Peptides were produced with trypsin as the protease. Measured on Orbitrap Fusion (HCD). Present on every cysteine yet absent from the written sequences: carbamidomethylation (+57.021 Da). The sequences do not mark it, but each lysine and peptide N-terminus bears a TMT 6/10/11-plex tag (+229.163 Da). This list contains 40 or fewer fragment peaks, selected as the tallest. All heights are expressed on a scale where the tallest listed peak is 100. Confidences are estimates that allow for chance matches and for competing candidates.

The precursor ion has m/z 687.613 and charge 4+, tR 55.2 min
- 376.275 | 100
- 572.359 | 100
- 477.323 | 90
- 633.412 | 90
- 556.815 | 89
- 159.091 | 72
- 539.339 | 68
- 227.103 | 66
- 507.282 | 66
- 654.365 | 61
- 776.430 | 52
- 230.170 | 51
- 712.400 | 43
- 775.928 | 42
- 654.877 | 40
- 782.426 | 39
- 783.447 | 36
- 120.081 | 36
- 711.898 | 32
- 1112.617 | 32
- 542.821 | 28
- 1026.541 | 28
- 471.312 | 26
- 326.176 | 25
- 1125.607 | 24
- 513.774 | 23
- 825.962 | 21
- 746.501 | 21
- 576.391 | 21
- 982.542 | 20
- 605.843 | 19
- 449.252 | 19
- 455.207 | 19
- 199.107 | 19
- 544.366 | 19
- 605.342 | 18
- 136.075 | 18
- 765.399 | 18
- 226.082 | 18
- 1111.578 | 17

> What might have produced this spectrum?
ALGTPNNEVWPEVESLQDYK
Match confidence: 99%

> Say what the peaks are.
| m/z | ion |
|---|---|
| 376.275 | y1 |
| 539.339 | y2 |
| 654.365 | y3 |
| 782.426 | y4 |
| 982.542 | y6 |
| 1111.578 | y7 |
| 471.312 | b3 |
| 572.359 | b4 |
| 1026.541 | b8 |
| 1125.607 | b9 |
| 765.399 | y4-17 |
| 544.366 | a4 |
| 136.075 | Imm-Y |
| 159.091 | Imm-W |
| 230.170 | intact tag |

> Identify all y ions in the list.
y1, y2, y3, y4, y6 and y7.

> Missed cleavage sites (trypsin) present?
Missed sites: 0.

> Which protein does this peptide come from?
Cyclin-dependent kinase 1 (CDK1, P06493), residues 219 to 238.

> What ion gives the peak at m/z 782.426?
Identity of m/z 782.426: y4 - the last 4 residues (QDYK), charge 1+.